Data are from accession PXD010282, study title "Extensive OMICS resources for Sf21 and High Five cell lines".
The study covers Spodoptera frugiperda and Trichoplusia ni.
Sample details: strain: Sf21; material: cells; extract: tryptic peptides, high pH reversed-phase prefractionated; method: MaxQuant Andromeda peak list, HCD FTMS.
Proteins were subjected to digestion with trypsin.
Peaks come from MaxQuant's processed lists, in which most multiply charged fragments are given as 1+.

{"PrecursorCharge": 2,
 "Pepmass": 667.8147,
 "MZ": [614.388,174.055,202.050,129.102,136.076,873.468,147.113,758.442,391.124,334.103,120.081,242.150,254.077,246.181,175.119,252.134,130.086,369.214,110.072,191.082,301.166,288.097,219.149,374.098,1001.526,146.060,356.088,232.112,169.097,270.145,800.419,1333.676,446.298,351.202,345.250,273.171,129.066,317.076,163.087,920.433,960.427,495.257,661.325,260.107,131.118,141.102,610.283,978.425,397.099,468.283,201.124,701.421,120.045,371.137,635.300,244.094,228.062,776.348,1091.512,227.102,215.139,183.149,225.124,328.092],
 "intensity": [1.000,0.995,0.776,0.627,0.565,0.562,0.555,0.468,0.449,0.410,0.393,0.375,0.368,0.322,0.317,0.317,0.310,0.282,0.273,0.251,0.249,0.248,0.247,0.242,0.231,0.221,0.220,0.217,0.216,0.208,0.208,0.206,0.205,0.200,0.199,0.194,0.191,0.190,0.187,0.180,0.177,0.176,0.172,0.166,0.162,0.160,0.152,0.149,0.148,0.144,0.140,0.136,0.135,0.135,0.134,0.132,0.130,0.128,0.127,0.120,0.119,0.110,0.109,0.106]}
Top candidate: W[+31.9898]DGADGSPATVVK (90%)
Modifications: dioxidation on W1 | Chemical formula: C57H87N15O22 | Monoisotopic mass: 1333.6150 Da | Intensity explained: 39% | Bonds covered: 10 of 12 | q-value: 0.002 | Order not shown by the fragments: W1-D2, P8-A9
Fragment annotation:
129.102 → y1-H2O
130.086 → y1-NH3
147.113 → y1
191.082 → a1
244.094 → DGA internal
246.181 → y2
252.134 → PAT-H2O internal
270.145 → PAT internal
334.103 → b2
345.250 → y3
369.214 → PATV internal
391.124 → b3
446.298 → y4
468.283 → PATVV internal
614.388 → y6
701.421 → y7
758.442 → y8
873.468 → y9
1001.526 → y11